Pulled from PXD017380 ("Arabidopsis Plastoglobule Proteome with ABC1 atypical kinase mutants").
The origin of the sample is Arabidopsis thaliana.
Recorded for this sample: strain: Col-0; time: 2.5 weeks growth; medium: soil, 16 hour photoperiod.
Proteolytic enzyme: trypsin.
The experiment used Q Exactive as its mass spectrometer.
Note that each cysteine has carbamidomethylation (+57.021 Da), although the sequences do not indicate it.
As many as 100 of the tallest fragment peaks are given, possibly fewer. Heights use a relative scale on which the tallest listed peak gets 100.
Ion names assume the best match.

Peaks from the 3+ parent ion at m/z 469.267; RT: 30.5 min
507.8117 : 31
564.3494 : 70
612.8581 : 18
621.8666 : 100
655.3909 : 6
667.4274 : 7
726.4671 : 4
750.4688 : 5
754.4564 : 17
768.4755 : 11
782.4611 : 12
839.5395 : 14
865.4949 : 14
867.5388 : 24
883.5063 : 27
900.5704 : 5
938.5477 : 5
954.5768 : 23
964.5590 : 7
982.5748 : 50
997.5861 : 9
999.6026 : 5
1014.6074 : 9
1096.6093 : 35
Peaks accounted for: 507.8117 [y_9++]; 564.3494 [y_10++]; 612.8581 [y_11-H2O++]; 621.8666 [y_11++]; 900.5704 [y_8]; 997.5861 [y_9-NH3]; 1014.6074 [y_9]
Assignment: YDLNGRLLTVNK (fairly high, 90%)
Modified residues: none
Chemical formula: C62H104N18O19
Intensity explained: 47%
Precursor neutral mass: 1404.779 Da
Stretches of unproven order: G5-K12